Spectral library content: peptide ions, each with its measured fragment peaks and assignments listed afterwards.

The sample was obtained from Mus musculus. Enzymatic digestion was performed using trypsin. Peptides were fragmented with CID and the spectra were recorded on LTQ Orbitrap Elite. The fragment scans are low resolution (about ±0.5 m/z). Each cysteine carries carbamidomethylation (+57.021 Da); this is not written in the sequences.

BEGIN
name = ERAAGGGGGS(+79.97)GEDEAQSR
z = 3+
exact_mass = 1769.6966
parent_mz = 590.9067
# | mass | intensity | Annotation
:--- | :--- | :--- | :---
1 | 262.24 | 20 | 
2 | 390.18 | 35 | y3
3 | 420.28 | 13 | 
4 | 461.27 | 64 | y4
5 | 469.26 | 13 | 
6 | 470.23 | 13 | 
7 | 475.64 | 18 | 
8 | 484.87 | 44 | b12-H3PO4++
9 | 486.07 | 13 | 
10 | 524.60 | 25 | 
11 | 525.41 | 13 | 
12 | 526.33 | 25 | 
13 | 530.17 | 13 | 
14 | 533.51 | 111 | b12++
15 | 534.17 | 37 | 
16 | 536.89 | 27 | 
17 | 540.71 | 66 | 
18 | 541.62 | 85 | 
19 | 542.43 | 235 | b13-H3PO4++ or b6
20 | 543.45 | 17 | 
21 | 546.46 | 57 | 
22 | 552.36 | 296 | 
23 | 553.06 | 72 | 
24 | 555.08 | 20 | 
25 | 557.46 | 82 | 
26 | 558.48 | 999 | prec-H3PO4+++
27 | 559.39 | 55 | 
28 | 561.03 | 49 | 
29 | 562.11 | 50 | 
30 | 563.09 | 13 | 
31 | 565.61 | 96 | 
32 | 566.72 | 102 | y12-H3PO4++
33 | 567.84 | 15 | 
34 | 569.69 | 15 | 
35 | 570.34 | 14 | 
36 | 572.26 | 28 | y5-H2O
37 | 573.37 | 31 | 
38 | 574.37 | 16 | 
39 | 575.88 | 44 | 
40 | 577.01 | 15 | 
41 | 578.20 | 38 | 
42 | 579.13 | 100 | 
43 | 581.11 | 64 | 
44 | 581.79 | 21 | 
45 | 582.43 | 55 | 
46 | 607.08 | 23 | 
47 | 642.58 | 21 | b15-H3PO4++
48 | 646.99 | 28 | 
49 | 655.91 | 57 | b14++
50 | 656.76 | 14 | 
51 | 672.28 | 15 | 
52 | 682.27 | 21 | 
53 | 691.54 | 32 | 
54 | 705.31 | 77 | y6
55 | 706.37 | 51 | 
56 | 707.55 | 14 | 
57 | 713.22 | 13 | 
58 | 746.56 | 17 | 
59 | 755.38 | 63 | b16++
60 | 769.49 | 21 | 
61 | 781.14 | 14 | 
62 | 813.98 | 13 | 
63 | 827.20 | 14 | 
64 | 928.41 | 15 | 
END
Confidence in the match: confident, 99%